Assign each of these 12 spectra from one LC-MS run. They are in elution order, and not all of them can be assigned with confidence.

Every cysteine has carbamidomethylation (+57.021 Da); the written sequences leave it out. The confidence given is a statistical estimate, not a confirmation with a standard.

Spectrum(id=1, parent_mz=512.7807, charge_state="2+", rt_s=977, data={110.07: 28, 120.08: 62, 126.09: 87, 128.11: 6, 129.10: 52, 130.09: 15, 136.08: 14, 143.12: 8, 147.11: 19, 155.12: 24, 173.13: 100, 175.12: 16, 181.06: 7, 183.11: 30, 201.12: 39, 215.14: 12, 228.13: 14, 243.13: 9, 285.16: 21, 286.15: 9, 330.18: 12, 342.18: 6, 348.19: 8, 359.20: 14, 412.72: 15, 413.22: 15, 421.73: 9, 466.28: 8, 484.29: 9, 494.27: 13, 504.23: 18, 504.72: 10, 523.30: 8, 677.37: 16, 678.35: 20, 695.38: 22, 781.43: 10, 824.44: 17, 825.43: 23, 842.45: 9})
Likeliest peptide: T(-18.01)VFPNHTVK - 0.75
Explained peaks: 147.11 is y(1); 484.29 is y(4); 695.38 is y(6); 348.19 is y(6)++; 842.45 is y(7); 421.73 is y(7)++; 183.11 is b(2); 330.18 is b(3); 129.10 is y(1)-H2O; 130.09 is y(1)-NH3; 466.28 is y(4)-H2O; 677.37 is y(6)-H2O; 678.35 is y(6)-NH3; 824.44 is y(7)-H2O; 825.43 is y(7)-NH3; 412.72 is y(7)-H2O++; 413.22 is y(7)-NH3++; 155.12 is a(2); 173.13 is internal TV-CO; 201.12 is internal TV; 110.07 is immonium H; 120.08 is immonium F

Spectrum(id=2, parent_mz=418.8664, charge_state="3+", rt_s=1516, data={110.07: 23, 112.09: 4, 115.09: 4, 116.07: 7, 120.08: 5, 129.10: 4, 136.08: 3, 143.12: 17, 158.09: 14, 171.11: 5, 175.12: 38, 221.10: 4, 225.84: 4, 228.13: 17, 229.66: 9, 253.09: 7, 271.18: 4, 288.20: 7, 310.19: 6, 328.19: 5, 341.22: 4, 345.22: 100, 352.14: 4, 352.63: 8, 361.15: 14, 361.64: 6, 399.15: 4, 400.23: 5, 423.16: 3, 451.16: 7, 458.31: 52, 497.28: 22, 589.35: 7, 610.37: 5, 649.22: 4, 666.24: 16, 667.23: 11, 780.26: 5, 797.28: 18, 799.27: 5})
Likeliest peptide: NTHDS(-18.01)EMLGLR - 0.35; else NTHDSE(-18.01)MLGLR - 0.20; else NTHD(-18.01)SEMLGLR - 0.15; else NT(-18.01)HDSEMLGLR - 0.15
The fragments leave the site open.
Explained peaks (top candidate): 175.12 is y(1); 288.20 is y(2); 345.22 is y(3); 458.31 is y(4); 229.66 is y(4)++; 589.35 is y(5); 666.24 is b(6); 797.28 is b(7); 399.15 is b(7)++; 158.09 is y(1)-NH3; 271.18 is y(2)-NH3; 328.19 is y(3)-NH3; 451.16 is b(4)-NH3; 649.22 is b(6)-NH3; 780.26 is b(7)-NH3; 143.12 is internal LG-CO; 171.11 is internal LG; 253.09 is internal HD; 423.16 is internal THDS(-18.01); 110.07 is immonium H; 112.09 is immonium R-NH3

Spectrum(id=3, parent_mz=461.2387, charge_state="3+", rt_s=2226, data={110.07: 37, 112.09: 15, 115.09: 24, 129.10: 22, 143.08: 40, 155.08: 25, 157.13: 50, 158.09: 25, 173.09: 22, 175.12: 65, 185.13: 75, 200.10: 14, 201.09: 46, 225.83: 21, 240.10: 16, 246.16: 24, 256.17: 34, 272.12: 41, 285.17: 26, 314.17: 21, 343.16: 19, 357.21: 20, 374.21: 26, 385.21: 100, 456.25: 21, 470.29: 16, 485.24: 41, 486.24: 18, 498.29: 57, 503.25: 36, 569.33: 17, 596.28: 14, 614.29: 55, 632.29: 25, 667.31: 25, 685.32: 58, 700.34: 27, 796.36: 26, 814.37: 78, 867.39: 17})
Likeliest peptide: no peptide assigned

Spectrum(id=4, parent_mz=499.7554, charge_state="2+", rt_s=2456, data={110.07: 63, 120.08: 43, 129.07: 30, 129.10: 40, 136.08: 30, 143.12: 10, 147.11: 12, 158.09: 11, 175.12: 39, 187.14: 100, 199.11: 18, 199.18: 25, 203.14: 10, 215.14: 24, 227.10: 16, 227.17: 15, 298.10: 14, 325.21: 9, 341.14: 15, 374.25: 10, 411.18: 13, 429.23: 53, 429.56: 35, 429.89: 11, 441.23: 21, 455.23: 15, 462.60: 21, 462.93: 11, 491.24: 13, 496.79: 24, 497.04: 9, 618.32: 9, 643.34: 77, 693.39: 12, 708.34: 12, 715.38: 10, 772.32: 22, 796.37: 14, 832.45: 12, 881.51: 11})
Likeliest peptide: AGGSLCHILA - 0.35
Explained peaks: 203.14 is y(2); 129.07 is b(2); 796.37 is b(8); 455.23 is b(9)++; 158.09 is a(3); 491.24 is precursor-NH3++; 110.07 is immonium H

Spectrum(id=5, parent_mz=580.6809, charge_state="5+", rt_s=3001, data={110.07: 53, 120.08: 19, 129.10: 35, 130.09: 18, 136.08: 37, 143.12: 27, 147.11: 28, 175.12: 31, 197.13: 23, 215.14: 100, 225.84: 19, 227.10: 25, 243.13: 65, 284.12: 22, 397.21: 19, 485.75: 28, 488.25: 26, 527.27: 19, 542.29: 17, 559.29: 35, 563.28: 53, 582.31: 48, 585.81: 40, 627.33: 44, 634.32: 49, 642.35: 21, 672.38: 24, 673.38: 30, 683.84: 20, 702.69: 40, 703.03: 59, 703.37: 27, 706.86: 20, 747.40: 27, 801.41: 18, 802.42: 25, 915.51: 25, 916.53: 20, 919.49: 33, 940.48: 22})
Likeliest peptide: GSTSGAMEAPEPGEALELSLAGAHGHGVHK picked at isotope +2 - 0.90
Explained peaks: 147.11 is y(1); 485.75 is y(10)++; 542.29 is y(11)++; 585.81 is y(12)++; 642.35 is y(13)++; 706.86 is y(14)++; 940.48 is y(19)++; 627.33 is y(19)+++; 702.69 is y(21)+++; 129.10 is y(1)-H2O; 130.09 is y(1)-NH3; 284.12 is internal EPG; 110.07 is immonium H; 703.03 is y(21)+++ isotope

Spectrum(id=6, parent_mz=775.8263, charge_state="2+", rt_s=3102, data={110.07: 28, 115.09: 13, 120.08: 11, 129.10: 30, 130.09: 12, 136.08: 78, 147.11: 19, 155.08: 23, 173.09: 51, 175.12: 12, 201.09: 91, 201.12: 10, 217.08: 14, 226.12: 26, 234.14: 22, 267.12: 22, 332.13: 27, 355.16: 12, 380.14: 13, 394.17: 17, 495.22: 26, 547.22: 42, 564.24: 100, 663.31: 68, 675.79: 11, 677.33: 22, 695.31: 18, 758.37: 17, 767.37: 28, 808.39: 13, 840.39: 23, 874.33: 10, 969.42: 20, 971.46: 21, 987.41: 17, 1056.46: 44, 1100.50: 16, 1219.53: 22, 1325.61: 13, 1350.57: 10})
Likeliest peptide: AEMYSEYLS(-18.01)TCSK - 0.85
Explained peaks: 147.11 is y(1); 234.14 is y(2); 394.17 is y(3); 495.22 is y(4); 564.24 is y(5); 677.33 is y(6); 840.39 is y(7); 969.42 is y(8); 1056.46 is y(9); 1219.53 is y(10); 1350.57 is y(11); 675.79 is y(11)++; 201.09 is b(2); 332.13 is b(3); 874.33 is b(7); 987.41 is b(8); 129.10 is y(1)-H2O; 130.09 is y(1)-NH3; 547.22 is y(5)-NH3; 173.09 is a(2); 217.08 is internal SE; 380.14 is internal YSE; 136.08 is immonium Y

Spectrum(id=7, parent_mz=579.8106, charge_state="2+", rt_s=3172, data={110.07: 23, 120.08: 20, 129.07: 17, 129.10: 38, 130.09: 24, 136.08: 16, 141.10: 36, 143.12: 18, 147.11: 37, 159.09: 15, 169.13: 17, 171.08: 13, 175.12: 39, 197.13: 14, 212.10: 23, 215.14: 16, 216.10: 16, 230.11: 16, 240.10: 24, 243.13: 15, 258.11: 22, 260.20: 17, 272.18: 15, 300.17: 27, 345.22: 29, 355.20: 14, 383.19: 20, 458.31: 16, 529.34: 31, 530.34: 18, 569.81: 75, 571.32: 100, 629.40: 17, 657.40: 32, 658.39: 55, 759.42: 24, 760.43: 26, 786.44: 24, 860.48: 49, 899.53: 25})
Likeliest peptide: unassigned

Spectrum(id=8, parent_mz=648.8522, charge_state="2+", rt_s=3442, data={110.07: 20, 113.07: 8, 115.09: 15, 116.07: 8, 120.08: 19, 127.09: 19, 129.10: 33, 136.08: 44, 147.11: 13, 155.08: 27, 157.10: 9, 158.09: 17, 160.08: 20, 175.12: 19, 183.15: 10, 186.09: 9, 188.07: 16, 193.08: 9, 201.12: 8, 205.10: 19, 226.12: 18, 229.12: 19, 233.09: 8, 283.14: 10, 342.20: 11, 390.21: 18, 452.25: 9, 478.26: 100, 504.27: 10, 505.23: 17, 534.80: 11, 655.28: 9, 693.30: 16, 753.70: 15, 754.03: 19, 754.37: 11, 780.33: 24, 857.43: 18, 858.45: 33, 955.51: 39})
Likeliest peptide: LDLPPEKPLTSS - 0.80
Explained peaks: 193.08 is y(2); 504.27 is y(5); 858.45 is y(8); 955.51 is y(9); 478.26 is y(9)++; 534.80 is y(10)++; 229.12 is b(2); 342.20 is b(3); 201.12 is a(2); 452.25 is internal PPEK

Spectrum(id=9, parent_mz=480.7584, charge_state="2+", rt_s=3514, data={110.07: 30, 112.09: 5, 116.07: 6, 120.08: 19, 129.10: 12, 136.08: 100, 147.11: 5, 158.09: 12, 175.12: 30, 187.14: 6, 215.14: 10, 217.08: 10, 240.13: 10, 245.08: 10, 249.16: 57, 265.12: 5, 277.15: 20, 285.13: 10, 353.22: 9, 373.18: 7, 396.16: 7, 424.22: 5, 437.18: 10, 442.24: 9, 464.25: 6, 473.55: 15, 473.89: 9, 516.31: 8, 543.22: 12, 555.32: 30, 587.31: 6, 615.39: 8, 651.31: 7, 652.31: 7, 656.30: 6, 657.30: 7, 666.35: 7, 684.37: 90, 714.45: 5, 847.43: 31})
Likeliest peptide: LYELD(-18.01)GLR - 0.85
Explained peaks: 175.12 is y(1); 442.24 is y(4); 555.32 is y(5); 684.37 is y(6); 847.43 is y(7); 424.22 is y(7)++; 277.15 is b(2); 158.09 is y(1)-NH3; 666.35 is y(6)-H2O; 249.16 is a(2); 112.09 is immonium R-NH3; 136.08 is immonium Y

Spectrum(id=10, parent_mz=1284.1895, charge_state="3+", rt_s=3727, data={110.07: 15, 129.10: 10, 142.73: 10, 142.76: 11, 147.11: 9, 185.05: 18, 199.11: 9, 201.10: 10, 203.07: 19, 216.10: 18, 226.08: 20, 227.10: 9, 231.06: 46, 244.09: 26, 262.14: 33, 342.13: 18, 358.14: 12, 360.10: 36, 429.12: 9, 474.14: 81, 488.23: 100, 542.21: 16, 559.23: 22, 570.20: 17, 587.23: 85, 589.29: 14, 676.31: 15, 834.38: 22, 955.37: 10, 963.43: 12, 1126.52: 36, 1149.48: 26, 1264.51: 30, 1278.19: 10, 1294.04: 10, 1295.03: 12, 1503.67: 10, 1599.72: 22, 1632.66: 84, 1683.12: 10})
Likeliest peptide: DDENIPMETEETHLEETTESQQN(+0.98)GEEGTSTPEDK - 0.90
Explained peaks: 147.11 is y(1); 262.14 is y(2); 488.23 is y(4); 676.31 is y(6); 834.38 is y(8); 963.43 is y(9); 1149.48 is y(11); 1264.51 is y(12); 1632.66 is y(29)++; 231.06 is b(2); 360.10 is b(3); 474.14 is b(4); 587.23 is b(5); 129.10 is y(1)-H2O; 570.20 is b(5)-NH3; 203.07 is a(2); 559.23 is a(5); 1278.19 is precursor-H2O+++; 199.11 is internal TP; 216.10 is internal SQ; 226.08 is internal EN-H2O; 227.10 is internal PE; 244.09 is internal EN; 358.14 is internal PME; 110.07 is immonium H

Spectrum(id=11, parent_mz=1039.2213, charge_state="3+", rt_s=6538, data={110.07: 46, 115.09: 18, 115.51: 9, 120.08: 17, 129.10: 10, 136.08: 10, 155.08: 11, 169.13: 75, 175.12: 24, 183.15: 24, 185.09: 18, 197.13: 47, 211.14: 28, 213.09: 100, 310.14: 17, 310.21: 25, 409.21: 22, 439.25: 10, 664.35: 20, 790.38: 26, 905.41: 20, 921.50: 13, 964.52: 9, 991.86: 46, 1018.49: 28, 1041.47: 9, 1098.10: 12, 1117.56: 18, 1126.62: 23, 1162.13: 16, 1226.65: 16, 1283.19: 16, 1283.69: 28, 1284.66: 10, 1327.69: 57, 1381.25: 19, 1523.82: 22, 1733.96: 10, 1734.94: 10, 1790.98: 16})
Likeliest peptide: AAPDPVLEAGPVAHGPLPVPLVLDN(-17.03)GSFQVR - 0.50; else AAPDPVLEAGPVAHGPLPVPLVLDNGSFQ(-17.03)VR - 0.20
The fragments leave the site open.
Explained peaks (top candidate): 175.12 is y(1); 790.38 is y(7); 905.41 is y(8); 1018.49 is y(9); 1117.56 is y(10); 1327.69 is y(12); 1523.82 is y(14); 1733.96 is y(16); 1790.98 is y(17); 964.52 is y(18)++; 1098.10 is y(21)++; 1126.62 is y(22)++; 1162.13 is y(23)++; 1226.65 is y(24)++; 1283.19 is y(25)++; 1381.25 is y(27)++; 991.86 is y(29)+++; 115.09 is a(2); 155.08 is internal GP; 169.13 is internal PV-CO; 183.15 is internal PL-CO; 185.09 is internal PD-CO; 197.13 is internal PV; 211.14 is internal PL; 213.09 is internal PD; 310.14 is internal PDP; 310.21 is internal PVL; 409.21 is internal PDPV; 439.25 is internal PVLE; 110.07 is immonium H; 120.08 is immonium F; 1283.69 is y(25)++ isotope

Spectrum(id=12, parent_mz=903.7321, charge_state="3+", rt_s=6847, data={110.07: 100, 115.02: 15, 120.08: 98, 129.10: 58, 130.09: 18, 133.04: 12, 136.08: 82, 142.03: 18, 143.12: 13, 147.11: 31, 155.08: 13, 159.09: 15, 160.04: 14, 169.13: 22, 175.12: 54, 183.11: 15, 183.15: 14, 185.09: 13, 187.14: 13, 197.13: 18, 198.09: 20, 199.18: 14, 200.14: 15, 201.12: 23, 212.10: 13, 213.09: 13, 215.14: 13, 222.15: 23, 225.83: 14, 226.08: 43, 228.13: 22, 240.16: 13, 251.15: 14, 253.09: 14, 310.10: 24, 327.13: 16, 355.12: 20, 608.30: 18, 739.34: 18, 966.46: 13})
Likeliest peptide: N(-17.03)QEYETLDHLECDLNLMFENAK - 0.30; else NQ(-17.03)EYETLDHLECDLNLMFENAK - 0.10
The fragments leave the site open.
Explained peaks (top candidate): 147.11 is y(1); 608.30 is y(5); 739.34 is y(6); 966.46 is y(8); 226.08 is b(2); 355.12 is b(3); 129.10 is y(1)-H2O; 130.09 is y(1)-NH3; 200.14 is y(2)-H2O; 201.12 is y(2)-NH3; 198.09 is a(2); 327.13 is a(3); 187.14 is internal TL-CO; 197.13 is internal TL-H2O; 215.14 is internal TL; 228.13 is internal LN; 251.15 is internal HL; 253.09 is internal DH; 110.07 is immonium H; 120.08 is immonium F; 133.04 is immonium C(cam); 136.08 is immonium Y

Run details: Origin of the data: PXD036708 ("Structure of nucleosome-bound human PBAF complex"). Species sampled: Homo sapiens. Recorded for this sample: strain: Expi293F; material: purified recombinant PBAF complex bound to acetylated nucleosome; treatment: DSS cross-linking with ADP-BeF3. Cleaved with trypsin. For these measurements the instrument was Q Exactive and fragmentation was done by HCD.